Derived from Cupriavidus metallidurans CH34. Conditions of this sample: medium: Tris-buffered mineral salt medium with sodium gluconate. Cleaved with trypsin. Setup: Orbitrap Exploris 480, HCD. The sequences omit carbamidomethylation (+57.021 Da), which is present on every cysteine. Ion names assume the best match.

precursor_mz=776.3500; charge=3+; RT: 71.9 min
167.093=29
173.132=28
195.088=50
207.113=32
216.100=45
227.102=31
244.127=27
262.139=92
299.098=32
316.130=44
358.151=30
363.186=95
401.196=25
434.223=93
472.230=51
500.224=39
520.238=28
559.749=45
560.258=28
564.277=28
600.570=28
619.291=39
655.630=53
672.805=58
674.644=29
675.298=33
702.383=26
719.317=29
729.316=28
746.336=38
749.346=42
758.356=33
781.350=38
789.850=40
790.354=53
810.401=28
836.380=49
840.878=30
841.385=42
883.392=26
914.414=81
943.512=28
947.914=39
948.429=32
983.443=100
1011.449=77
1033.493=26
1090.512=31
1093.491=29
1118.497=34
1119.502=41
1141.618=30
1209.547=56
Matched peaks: [(262.14, "y2"), (363.19, "y3"), (434.22, "y4"), (749.35, "y6"), (836.38, "y7"), (983.44, "y8"), (1209.55, "y10"), (840.88, "y14^2+"), (914.41, "y15^2+"), (1011.45, "y17^2+"), (500.22, "b5"), (1118.50, "b10"), (559.75, "b10^2+"), (672.81, "b12^2+"), (746.34, "b13^2+"), (789.85, "b14^2+"), (244.13, "y2-H2O"), (1119.50, "y19-H2O^2+"), (472.23, "a5"), (167.09, "int. GH-CO"), (195.09, "int. GH"), (227.10, "int. EP"), (316.13, "int. WE"), (358.15, "int. YGH"), (790.35, "b14^2+ M+1"), (841.39, "y14^2+ M+1")]
Putative IDs: {"AAYGHFGREEPEFSWEATDK": 0.99}
Modified residues: none
Elemental formula: C105H143N27O34
Monoisotopic mass: 2326.0291 Da
Precursor error: -0.4 ppm
Matched intensity: 62%
Bond coverage: 10 of 19
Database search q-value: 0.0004
Source protein: S-adenosylmethionine synthase (metK, Q1LS34)
Protein's organism: Cupriavidus metallidurans
Stretches of unproven order: A1-Y3, G4-H5, G7-E10, P11-E12, W15-E16, D19-K20